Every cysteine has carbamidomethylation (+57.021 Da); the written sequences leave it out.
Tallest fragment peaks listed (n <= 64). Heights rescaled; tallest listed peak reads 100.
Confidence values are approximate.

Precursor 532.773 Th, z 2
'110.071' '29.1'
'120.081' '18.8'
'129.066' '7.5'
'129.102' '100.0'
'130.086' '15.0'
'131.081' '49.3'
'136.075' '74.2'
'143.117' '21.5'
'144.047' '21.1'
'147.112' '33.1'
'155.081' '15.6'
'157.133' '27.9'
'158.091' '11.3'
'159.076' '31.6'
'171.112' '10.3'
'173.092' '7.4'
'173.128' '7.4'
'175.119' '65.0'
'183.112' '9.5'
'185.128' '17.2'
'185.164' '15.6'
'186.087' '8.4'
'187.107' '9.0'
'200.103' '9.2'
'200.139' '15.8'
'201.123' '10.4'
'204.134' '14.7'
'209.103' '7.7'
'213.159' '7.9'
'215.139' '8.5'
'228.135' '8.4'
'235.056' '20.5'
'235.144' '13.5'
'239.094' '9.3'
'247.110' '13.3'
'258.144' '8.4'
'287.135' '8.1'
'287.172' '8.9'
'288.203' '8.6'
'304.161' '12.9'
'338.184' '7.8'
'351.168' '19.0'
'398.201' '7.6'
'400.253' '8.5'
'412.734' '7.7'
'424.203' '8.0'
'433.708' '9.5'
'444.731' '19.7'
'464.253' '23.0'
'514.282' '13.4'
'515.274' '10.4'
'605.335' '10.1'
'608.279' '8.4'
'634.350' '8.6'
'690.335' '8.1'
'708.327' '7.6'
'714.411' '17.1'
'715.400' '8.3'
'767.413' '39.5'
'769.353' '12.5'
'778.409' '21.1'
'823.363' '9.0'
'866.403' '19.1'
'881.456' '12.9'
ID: SAQGSGILM[+15.9949]GK [99%]
PTMs: oxidation on M9; Explained intensity: 35%; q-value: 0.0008; Measured neutral mass: 1063.531 Da
Assigned peaks: y1-H2O 129.10 | y1-NH3 130.09 | a2 131.08 | y1 147.11 | b2 159.08 | y2-NH3 187.11 | y2 204.13 | SGI internal 258.14 | b3 287.14 | y3-CH4SO 287.17 | y3 351.17 | y4-CH4SO 400.25 | y9-H2O++ 444.73 | y4 464.25 | y8-CH4SO 714.41 | y8 778.41

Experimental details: Recorded for this sample: organism: human gut metagenome; material: feces (ex vivo cultured gut microbiota). Enzyme: trypsin. The instrument was Orbitrap Exploris 480, and the fragmentation method was HCD.